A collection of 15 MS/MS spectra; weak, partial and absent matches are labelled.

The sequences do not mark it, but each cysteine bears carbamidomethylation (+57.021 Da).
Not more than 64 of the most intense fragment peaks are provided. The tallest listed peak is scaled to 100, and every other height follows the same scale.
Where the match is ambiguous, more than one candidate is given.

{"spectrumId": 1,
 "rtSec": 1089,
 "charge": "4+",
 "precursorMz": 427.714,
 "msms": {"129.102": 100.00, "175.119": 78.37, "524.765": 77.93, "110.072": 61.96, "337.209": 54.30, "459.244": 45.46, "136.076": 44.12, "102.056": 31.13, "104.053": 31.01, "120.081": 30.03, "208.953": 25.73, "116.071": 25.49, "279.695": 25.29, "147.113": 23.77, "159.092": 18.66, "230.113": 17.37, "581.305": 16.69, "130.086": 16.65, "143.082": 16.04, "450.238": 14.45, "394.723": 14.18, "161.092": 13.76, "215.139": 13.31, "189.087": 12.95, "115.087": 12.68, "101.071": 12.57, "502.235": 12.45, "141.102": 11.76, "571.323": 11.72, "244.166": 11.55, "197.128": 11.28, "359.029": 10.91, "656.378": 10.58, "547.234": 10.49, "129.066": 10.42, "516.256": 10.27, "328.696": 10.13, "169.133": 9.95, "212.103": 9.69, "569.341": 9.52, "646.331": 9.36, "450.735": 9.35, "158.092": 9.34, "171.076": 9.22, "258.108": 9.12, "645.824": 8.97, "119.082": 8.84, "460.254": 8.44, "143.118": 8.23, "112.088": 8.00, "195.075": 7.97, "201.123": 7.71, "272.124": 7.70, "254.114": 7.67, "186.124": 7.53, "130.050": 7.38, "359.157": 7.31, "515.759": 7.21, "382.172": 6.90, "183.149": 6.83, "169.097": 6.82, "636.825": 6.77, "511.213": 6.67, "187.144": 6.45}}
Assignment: STTQELMEDDRVKR [high]
Share of listed intensity explained: 51%
Marked peaks:
imm(Q): 101.071
imm(E): 102.056
imm(M): 104.053
imm(R-NH3): 112.088
y1-NH3: 158.092
a2: 161.092
b2-H2O: 171.076
y1: 175.119
b2: 189.087
int(TQ-H2O): 212.103
int(TQ): 230.113
int(QE): 258.108
b3-H2O: 272.124
y4^2: 279.695
y5-NH3^2: 328.696
y5^2: 337.209
int(TQE): 359.157
y6^2: 394.723
y7-H2O^2: 450.238
y7-NH3^2: 450.735
y7^2: 459.244
int(QELM): 502.235
y8-H2O^2: 515.759
y8-NH3^2: 516.256
y8^2: 524.765
b5: 547.234
y9^2: 581.305
y10-H2O^2: 636.825
y10^2: 645.824
y10^2 isotope: 646.331
y5-NH3: 656.378

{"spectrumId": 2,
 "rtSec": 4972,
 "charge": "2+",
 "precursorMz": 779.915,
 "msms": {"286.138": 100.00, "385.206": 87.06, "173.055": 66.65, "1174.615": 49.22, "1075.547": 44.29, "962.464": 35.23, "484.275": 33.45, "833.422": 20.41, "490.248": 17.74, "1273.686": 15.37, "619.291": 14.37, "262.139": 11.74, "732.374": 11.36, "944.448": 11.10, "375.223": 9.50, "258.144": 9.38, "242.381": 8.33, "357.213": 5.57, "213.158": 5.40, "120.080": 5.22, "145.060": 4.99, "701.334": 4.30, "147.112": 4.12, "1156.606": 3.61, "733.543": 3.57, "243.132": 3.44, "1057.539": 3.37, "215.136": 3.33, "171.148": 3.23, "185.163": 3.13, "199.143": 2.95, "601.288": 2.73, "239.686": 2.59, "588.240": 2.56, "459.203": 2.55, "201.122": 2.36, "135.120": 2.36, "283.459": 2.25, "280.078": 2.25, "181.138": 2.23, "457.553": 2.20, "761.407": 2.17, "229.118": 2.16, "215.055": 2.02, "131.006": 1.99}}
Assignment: (+43.01)-EIVVLETLEDIDK [high]
Share of listed intensity explained: 93%
Marked peaks:
a1: 145.060
y1: 147.112
int(VV-CO): 171.148
b1: 173.055
int(IV-CO): 185.163
int(VV): 199.143
int(DI-CO): 201.122
int(IV): 213.158
int(TL): 215.136
int(DI): 229.118
int(LE): 243.132
a2: 258.144
y2: 262.139
b2: 286.138
a3: 357.213
y3: 375.223
b3: 385.206
int(TLED): 459.203
b4: 484.275
y4: 490.248
y5: 619.291
y6: 732.374
y7: 833.422
y8-H2O: 944.448
y8: 962.464
y9-H2O: 1057.539
y9: 1075.547
y10-H2O: 1156.606
y10: 1174.615
y11: 1273.686

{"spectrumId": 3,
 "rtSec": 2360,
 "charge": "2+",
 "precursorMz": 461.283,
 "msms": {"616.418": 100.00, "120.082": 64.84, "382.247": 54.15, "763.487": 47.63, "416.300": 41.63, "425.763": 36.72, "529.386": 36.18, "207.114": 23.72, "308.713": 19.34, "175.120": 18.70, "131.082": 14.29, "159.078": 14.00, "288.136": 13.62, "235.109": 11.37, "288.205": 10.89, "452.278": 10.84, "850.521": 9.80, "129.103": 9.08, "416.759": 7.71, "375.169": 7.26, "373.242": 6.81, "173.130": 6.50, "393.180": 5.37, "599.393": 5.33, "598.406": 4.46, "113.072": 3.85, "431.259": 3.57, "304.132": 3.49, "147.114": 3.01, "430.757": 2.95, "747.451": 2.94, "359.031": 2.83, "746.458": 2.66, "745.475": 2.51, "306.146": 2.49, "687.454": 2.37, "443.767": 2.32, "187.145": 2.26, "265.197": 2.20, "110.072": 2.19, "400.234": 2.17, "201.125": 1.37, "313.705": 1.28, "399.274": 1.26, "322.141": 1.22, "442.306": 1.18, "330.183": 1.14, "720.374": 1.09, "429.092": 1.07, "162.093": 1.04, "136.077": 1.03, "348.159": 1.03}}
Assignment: ASFSIKIR [high]
Share of listed intensity explained: 93%
Marked peaks:
imm(F): 120.082
a2: 131.082
b2: 159.078
int(SI-CO): 173.130
y1: 175.120
int(SI): 201.125
int(SF-CO): 207.114
int(SF): 235.109
y4^2: 265.197
b3-H2O: 288.136
y2: 288.205
int(SFS-H2O): 304.132
b3: 306.146
y5^2: 308.713
int(SFS): 322.141
y6-H2O^2: 373.242
b4-H2O: 375.169
y6^2: 382.247
b4: 393.180
y3-NH3: 399.274
y3: 416.300
y7-H2O^2: 416.759
y7^2: 425.763
int(SIKI): 442.306
p-H2O^2: 452.278
y4: 529.386
y5-H2O: 598.406
y5-NH3: 599.393
y5: 616.418
y6-H2O: 745.475
y6-NH3: 746.458
b7: 747.451
y6: 763.487
y7: 850.521

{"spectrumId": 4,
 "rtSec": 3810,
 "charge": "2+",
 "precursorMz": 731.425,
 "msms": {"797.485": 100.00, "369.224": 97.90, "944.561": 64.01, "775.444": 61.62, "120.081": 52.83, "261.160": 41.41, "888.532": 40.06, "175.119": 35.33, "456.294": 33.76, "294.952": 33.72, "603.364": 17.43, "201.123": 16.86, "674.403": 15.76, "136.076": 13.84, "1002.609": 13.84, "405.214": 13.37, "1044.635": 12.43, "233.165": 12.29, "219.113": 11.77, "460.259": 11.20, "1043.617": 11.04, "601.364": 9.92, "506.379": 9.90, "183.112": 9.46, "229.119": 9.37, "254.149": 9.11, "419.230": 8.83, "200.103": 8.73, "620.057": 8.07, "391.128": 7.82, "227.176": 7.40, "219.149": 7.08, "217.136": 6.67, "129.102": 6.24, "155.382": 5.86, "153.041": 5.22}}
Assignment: FLAQILTAFPALR isolated at M+1 [low] or FLAQ(+0.98)ILTAFPALR [low]
Either deamidation, or the instrument picked a heavier isotope.
Marked peaks for the first candidate:
imm(F): 120.081
y1: 175.119
a2: 233.165
b2: 261.160
y4: 456.294
b4: 460.259
y5: 603.364
y6: 674.403
y7: 775.444
y8: 888.532

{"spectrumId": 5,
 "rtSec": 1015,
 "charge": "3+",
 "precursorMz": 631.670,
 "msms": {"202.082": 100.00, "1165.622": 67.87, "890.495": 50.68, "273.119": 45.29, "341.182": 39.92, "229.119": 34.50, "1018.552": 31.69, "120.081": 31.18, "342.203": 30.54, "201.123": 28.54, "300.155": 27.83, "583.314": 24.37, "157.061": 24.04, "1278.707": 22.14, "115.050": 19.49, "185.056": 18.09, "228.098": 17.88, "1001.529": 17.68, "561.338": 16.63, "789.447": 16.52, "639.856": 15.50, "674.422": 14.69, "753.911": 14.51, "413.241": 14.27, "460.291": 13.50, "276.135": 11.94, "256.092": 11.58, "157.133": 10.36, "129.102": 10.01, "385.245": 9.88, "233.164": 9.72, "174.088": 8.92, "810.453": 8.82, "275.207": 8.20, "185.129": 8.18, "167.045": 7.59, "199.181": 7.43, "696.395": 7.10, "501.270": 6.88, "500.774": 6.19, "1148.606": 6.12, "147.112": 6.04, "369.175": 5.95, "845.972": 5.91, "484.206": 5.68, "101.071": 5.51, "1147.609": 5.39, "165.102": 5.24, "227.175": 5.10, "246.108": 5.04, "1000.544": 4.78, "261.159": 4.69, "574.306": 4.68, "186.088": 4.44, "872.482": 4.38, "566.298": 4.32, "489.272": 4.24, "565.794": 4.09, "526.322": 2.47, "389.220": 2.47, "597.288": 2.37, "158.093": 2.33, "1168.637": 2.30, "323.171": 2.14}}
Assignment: SNALDIIFQTDLTGQKK isolated at M+1 [fairly high]
Share of listed intensity explained: 85%
Marked peaks:
imm(Q): 101.071
imm(F): 120.081
y1-H2O: 129.102
y1: 147.112
int(AL-CO): 157.133
int(NA-CO): 158.093
a2: 174.088
b2-NH3: 185.056
int(AL): 185.129
int(NA): 186.088
int(II-CO): 199.181
int(LD-CO): 201.123
b2: 202.082
int(II): 227.175
int(LD): 229.119
int(IF-CO): 233.164
b3-NH3: 256.092
int(IF): 261.159
b3: 273.119
y2: 275.207
int(FQ): 276.135
int(ALD): 300.155
int(LDI): 342.203
b4-NH3: 369.175
int(IFQ): 389.220
int(ALDI): 413.241
y4: 460.291
b5-NH3: 484.206
int(DIIF): 489.272
y9-H2O^2: 500.774
y9-NH3^2: 501.270
y5: 561.338
y10-H2O^2: 574.306
y10^2: 583.314
b6-NH3: 597.288
y11^2: 639.856
y6: 674.422
y12^2: 696.395
y13^2: 753.911
y7: 789.447
y14^2: 810.453
y15^2: 845.972
y8-H2O: 872.482
y8: 890.495
y9-H2O: 1000.544
y9-NH3: 1001.529
y9: 1018.552
y10-H2O: 1147.609
y10-H2O isotope: 1148.606
y10: 1165.622
y11: 1278.707

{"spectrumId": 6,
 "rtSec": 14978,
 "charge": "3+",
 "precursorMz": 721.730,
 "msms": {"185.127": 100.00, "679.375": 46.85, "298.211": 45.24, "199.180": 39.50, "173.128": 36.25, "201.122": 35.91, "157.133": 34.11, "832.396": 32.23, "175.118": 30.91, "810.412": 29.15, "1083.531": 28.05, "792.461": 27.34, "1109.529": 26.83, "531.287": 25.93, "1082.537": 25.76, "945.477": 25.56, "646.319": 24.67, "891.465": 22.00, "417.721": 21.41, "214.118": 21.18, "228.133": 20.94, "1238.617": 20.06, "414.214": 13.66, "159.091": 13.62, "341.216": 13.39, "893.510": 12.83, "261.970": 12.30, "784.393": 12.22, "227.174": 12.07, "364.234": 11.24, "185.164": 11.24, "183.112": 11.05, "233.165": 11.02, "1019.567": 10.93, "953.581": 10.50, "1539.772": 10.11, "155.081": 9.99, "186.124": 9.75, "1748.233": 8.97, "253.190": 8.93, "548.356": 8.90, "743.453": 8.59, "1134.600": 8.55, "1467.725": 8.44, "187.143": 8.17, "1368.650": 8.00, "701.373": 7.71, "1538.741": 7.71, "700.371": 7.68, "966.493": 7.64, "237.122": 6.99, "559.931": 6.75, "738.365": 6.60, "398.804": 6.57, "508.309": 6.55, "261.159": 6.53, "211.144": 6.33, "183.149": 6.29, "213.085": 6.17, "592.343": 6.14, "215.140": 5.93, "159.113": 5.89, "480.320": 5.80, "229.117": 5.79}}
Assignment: LALLNVATQGVHLWDLQDR isolated at M+1 [fairly high]
Share of listed intensity explained: 42%
Marked peaks:
a2: 157.133
imm(W): 159.091
y1: 175.118
b2: 185.127
b3: 298.211
int(LLN): 341.216
b5-NH3: 508.309
y4: 531.287
y5: 646.319
y14-H2O^2: 810.412
y6: 832.396
y7: 945.477
y8: 1082.537
y8 isotope: 1083.531
y10: 1238.617
y12: 1467.725

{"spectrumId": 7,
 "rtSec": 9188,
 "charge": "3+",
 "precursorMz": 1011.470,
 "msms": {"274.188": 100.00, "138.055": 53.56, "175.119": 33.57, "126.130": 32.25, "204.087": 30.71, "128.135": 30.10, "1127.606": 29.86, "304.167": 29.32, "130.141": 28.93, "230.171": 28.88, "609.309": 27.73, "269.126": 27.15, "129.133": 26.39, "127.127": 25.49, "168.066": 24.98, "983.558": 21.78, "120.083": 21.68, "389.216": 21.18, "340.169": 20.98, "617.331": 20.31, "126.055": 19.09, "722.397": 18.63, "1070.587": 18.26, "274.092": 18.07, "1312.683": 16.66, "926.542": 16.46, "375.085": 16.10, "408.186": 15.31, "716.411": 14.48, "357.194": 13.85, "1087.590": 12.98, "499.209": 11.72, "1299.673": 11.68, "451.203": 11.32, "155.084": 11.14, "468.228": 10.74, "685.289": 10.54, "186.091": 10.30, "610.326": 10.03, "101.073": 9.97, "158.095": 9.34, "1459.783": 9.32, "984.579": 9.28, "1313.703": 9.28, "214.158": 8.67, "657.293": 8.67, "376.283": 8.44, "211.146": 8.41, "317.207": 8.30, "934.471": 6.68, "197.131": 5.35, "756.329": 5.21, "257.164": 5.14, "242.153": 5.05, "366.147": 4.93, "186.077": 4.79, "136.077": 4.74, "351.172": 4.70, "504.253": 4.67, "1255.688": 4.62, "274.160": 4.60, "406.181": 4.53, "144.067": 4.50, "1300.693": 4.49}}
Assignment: (+43.01)-QLGCGWAMSAPGN(+0.98)AQFGQGSGPIVLDDVR [very low] or (+43.01)-Q(+0.98)LGCGWAMSAPGNAQFGQGSGPIVLDDVR [very low] or (+43.01)-QLGCGWAMSAPGNAQ(+0.98)FGQGSGPIVLDDVR [very low] or (+43.01)-QLGCGWAMSAPGNAQFGQGSGPIVLDDVR isolated at M+1 [very low]
Marked peaks for the first candidate:
imm(Q): 101.073
imm(F): 120.083
y1-NH3: 158.095
y1: 175.119
a2: 257.164
y2: 274.188
y3: 389.216
y5: 617.331
y8: 926.542
y9: 983.558
y10: 1070.587
y11: 1127.606
y12: 1255.688
y13: 1312.683

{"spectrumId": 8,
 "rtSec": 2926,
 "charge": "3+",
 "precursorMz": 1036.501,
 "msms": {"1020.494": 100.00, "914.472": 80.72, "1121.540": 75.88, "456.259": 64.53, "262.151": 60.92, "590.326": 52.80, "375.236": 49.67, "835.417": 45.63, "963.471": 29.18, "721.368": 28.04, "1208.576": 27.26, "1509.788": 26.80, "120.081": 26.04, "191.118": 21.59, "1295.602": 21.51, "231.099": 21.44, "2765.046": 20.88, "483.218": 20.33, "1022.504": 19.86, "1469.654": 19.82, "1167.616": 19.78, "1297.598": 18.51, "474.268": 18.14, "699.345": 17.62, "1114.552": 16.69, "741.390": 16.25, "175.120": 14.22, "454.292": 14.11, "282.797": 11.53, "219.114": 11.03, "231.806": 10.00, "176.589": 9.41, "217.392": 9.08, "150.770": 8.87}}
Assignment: AFSSSVVHVPGVN(+0.98)DIQSSSSTGQNMSQISR [low] or AFSSSVVHVPGVNDIQ(+0.98)SSSSTGQNMSQISR [very low] or AFSSSVVHVPGVNDIQSSSSTGQNMSQISR isolated at M+1 [very low]
Marked peaks for the first candidate:
imm(F): 120.081
y1: 175.120
a2: 191.118
b2: 219.114
y2: 262.151
y3: 375.236
y5: 590.326
b14^2: 699.345
y6: 721.368
y7: 835.417
b9: 914.472
y8: 963.471
y9: 1020.494
y10: 1121.540
b12: 1167.616
y11: 1208.576
y12: 1295.602
y14: 1469.654

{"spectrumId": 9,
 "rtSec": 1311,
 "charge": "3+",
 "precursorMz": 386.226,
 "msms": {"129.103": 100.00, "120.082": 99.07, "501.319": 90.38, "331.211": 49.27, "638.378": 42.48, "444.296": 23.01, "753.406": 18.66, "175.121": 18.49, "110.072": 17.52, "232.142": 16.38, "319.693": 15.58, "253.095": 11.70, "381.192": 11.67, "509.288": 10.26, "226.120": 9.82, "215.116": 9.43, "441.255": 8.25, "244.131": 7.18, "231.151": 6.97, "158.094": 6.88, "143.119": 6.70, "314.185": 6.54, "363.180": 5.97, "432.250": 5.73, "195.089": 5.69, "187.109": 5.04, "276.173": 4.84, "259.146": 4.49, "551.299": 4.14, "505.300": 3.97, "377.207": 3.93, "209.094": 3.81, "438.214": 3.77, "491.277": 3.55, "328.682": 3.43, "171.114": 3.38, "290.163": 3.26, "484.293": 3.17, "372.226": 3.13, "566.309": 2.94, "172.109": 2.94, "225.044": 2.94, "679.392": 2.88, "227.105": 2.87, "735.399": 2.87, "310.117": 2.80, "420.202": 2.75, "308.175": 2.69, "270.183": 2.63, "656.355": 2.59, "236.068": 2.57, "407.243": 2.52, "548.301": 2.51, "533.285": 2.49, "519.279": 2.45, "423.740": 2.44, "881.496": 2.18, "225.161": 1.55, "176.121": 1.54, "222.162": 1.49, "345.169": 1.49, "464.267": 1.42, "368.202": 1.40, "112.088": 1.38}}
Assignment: FKKDHGLVGR [high]
Share of listed intensity explained: 75%
Marked peaks:
imm(H): 110.072
imm(R-NH3): 112.088
imm(F): 120.082
int(GL-CO): 143.119
y1-NH3: 158.094
int(GL): 171.114
y1: 175.121
int(HG): 195.089
y2-NH3: 215.116
y2: 232.142
int(KD): 244.131
int(DH): 253.095
b2-NH3: 259.146
int(GLV): 270.183
b2: 276.173
int(HGL): 308.175
int(DHG): 310.117
y3-NH3: 314.185
y6^2: 319.693
b5^2: 328.682
y3: 331.211
y7-H2O^2: 368.202
int(KKD): 372.226
y7^2: 377.207
int(KDH): 381.192
int(HGLV): 407.243
y8-H2O^2: 432.250
int(KDHG): 438.214
y8^2: 441.255
y4: 444.296
y5-NH3: 484.293
y5: 501.319
y9^2: 505.300
int(KKDH): 509.288
y6: 638.378
b5: 656.355
y7-H2O: 735.399
y7: 753.406
y8: 881.496

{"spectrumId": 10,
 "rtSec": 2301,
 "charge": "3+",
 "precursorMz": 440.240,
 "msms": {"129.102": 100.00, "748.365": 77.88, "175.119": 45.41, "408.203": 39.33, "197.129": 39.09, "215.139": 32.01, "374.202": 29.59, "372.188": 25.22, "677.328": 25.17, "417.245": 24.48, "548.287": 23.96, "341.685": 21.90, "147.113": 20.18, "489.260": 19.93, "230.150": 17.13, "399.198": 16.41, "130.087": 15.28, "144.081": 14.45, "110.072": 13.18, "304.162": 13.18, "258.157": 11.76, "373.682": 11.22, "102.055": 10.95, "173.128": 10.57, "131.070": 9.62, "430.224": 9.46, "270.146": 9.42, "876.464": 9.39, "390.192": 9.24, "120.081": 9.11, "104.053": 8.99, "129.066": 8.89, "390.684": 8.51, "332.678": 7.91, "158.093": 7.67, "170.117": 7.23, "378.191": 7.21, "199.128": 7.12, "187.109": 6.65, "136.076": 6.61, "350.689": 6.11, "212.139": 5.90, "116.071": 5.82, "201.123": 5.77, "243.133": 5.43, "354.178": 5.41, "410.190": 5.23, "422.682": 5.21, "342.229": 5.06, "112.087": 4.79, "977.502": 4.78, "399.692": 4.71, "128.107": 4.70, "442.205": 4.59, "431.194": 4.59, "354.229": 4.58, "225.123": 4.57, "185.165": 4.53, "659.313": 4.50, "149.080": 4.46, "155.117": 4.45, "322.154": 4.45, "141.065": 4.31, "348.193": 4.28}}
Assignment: ELVTKAEMLER [high]
Share of listed intensity explained: 37%
Marked peaks:
a1: 102.055
imm(M): 104.053
imm(R-NH3): 112.087
y1-NH3: 158.093
y1: 175.119
a2: 215.139
b2-H2O: 225.123
b2: 243.133
y2: 304.162
y3: 417.245
y7-NH3^2: 430.224
y8^2: 489.260
y4: 548.287
y5-H2O: 659.313
y5: 677.328
y6: 748.365
y7: 876.464
y8: 977.502

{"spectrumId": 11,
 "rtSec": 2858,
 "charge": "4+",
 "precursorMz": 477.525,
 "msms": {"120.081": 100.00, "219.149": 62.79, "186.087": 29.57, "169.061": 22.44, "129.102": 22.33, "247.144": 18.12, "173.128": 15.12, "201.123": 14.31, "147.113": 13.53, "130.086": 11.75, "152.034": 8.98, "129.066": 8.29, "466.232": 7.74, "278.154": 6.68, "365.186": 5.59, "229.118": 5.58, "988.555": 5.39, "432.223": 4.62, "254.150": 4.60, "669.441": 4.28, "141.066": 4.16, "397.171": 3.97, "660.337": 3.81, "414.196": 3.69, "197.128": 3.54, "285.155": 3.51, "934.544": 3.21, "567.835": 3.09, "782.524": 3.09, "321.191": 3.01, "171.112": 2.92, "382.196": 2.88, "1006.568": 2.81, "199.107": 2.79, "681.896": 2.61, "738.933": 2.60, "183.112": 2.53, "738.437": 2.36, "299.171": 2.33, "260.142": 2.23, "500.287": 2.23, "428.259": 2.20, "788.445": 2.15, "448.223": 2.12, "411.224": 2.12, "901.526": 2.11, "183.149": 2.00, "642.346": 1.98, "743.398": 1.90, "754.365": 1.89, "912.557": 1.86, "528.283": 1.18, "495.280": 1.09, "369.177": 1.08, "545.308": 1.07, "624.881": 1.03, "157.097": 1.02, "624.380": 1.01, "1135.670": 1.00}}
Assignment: FVGQLDISIARLKTSMK [high]
Share of listed intensity explained: 77%
Marked peaks:
imm(F): 120.081
y1-H2O: 129.102
y1-NH3: 130.086
y1: 147.113
int(VG): 157.097
int(IS-CO): 173.128
int(IS-H2O): 183.112
int(GQ): 186.087
int(IS): 201.123
a2: 219.149
int(LD): 229.118
b2: 247.144
y2-H2O: 260.142
y2: 278.154
int(VGQ): 285.155
int(GQL): 299.171
y3: 365.186
int(GQLD): 414.196
int(SIAR): 428.259
b4: 432.223
y4-H2O: 448.223
y4: 466.232
b5-NH3: 528.283
b5: 545.308
y10^2: 567.835
y11^2: 624.380
y11^2 isotope: 624.881
b6: 660.337
y12^2: 681.896
y13^2: 738.437
y13^2 isotope: 738.933
y8: 934.544

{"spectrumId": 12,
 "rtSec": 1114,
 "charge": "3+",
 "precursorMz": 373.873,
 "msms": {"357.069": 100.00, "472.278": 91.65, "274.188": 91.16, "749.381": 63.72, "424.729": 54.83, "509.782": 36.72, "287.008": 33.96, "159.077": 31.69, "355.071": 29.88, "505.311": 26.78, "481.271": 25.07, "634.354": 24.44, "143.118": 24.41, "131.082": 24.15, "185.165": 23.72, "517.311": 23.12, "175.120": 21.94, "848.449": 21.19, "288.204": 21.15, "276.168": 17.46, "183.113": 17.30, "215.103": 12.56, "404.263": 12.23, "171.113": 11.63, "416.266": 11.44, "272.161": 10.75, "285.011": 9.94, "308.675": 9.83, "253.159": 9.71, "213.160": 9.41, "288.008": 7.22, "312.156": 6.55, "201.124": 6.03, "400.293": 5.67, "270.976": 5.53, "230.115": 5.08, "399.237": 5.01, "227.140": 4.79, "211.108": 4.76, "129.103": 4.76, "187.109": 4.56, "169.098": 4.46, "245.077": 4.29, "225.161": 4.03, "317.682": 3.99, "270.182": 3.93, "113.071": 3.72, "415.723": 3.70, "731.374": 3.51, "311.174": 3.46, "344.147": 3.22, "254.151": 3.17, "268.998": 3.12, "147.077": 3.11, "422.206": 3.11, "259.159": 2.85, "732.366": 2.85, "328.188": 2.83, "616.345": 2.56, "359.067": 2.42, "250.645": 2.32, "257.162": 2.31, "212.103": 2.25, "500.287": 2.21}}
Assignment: TGIVDETKTR [high]
Share of listed intensity explained: 40%
Marked peaks:
a2: 131.082
b2: 159.077
y1: 175.120
y4^2: 253.159
b3-H2O: 254.151
int(GIV): 270.182
b3: 272.161
y2: 276.168
y5-H2O^2: 308.675
y5^2: 317.682
int(IVD): 328.188
int(VDE): 344.147
y3: 404.263
y7-H2O^2: 415.723
y7^2: 424.729
y8^2: 481.271
y4: 505.311
y9^2: 509.782
y5-H2O: 616.345
y5: 634.354
y6-H2O: 731.374
y6: 749.381
y7: 848.449

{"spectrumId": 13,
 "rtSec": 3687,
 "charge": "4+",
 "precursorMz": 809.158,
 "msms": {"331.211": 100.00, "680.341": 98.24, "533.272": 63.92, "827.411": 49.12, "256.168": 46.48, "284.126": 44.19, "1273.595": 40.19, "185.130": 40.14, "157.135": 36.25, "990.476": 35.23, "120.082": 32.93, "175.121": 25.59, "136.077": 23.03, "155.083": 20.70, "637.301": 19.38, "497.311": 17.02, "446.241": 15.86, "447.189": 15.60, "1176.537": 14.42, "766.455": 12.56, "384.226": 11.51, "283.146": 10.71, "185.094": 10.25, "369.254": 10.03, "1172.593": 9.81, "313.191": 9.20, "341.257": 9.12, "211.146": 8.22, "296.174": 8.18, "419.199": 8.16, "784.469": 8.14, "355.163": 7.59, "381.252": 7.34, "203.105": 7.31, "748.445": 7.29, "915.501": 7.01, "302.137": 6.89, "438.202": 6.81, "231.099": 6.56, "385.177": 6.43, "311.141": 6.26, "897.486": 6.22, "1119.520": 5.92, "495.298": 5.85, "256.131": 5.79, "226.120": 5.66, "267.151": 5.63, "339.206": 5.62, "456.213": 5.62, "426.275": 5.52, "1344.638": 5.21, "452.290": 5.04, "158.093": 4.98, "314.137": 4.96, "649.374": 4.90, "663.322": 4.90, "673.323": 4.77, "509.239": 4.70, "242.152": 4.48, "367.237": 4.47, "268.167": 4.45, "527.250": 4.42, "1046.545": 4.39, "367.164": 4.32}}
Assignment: ALALGASTVMMGSLLAATTEAPGEYFFSDGVR [high]
Share of listed intensity explained: 87%
Marked peaks:
imm(F): 120.082
imm(Y): 136.077
int(PG): 155.083
a2: 157.135
y1-NH3: 158.093
y1: 175.121
int(TT-H2O): 185.094
b2: 185.130
int(TT): 203.105
int(APG): 226.120
int(TE): 231.099
int(ALG): 242.152
b3: 256.168
int(YF-CO): 283.146
int(PGE): 284.126
int(TEA): 302.137
int(YF): 311.141
int(ALGA): 313.191
y3: 331.211
a4: 341.257
int(EAPG): 355.163
b4: 369.254
int(STVM): 419.199
b5: 426.275
y4: 446.241
int(PGEY): 447.189
b6: 497.311
y5: 533.272
y11^2: 637.301
y6: 680.341
b9-H2O: 766.455
b9: 784.469
y7: 827.411
b10-H2O: 897.486
b10: 915.501
y8: 990.476
b11: 1046.545
y9: 1119.520
b13-H2O: 1172.593
y10: 1176.537
y11: 1273.595
y12: 1344.638

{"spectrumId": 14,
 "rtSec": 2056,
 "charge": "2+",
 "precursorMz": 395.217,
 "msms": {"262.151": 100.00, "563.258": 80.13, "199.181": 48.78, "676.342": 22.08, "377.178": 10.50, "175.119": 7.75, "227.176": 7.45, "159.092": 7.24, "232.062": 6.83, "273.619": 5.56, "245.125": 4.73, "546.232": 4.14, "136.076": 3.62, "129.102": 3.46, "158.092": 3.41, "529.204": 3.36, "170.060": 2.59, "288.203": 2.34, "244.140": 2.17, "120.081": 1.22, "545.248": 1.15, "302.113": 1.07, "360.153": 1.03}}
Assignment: IIWDSR [high]
Share of listed intensity explained: 93%
Marked peaks:
y1-NH3: 158.092
imm(W): 159.092
y1: 175.119
a2: 199.181
b2: 227.176
y2-H2O: 244.140
y2-NH3: 245.125
y2: 262.151
y4-NH3^2: 273.619
int(WD): 302.113
y3-NH3: 360.153
y3: 377.178
y4-H2O: 545.248
y4-NH3: 546.232
y4: 563.258
y5: 676.342

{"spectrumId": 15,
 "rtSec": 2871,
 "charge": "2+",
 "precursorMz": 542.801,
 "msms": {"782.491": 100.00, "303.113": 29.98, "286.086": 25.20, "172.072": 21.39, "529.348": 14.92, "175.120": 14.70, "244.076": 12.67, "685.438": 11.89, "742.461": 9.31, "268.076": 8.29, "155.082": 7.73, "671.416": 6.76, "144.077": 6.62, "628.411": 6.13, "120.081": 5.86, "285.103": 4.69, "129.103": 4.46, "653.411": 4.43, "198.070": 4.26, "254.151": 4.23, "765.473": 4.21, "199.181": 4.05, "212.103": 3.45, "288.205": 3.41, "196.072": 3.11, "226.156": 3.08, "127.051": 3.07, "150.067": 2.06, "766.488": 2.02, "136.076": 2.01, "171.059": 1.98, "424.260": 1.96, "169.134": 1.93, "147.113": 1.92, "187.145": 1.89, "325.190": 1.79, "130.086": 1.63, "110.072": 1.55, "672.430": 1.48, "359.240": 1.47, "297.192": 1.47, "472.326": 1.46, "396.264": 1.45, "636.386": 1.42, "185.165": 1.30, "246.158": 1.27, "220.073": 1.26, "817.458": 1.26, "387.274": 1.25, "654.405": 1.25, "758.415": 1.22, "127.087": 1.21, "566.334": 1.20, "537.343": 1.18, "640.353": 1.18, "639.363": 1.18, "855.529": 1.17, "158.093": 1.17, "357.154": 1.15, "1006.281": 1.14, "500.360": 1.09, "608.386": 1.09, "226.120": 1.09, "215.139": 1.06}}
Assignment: NGMPGVGLLAR [high]
Share of listed intensity explained: 67%
Marked peaks:
int(PG-CO): 127.087
a2: 144.077
int(PG): 155.082
y1-NH3: 158.093
b2: 172.072
y1: 175.120
y2: 246.158
int(PGV): 254.151
b3-H2O: 285.103
b3-NH3: 286.086
b3: 303.113
y3: 359.240
int(PGVGL): 424.260
y4: 472.326
y5: 529.348
int(PGVGLL): 537.343
y6: 628.411
y7: 685.438
y8: 782.491

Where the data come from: The sample is from Homo sapiens. Peptides were generated by digestion with trypsin. Fragmentation was carried out by HCD.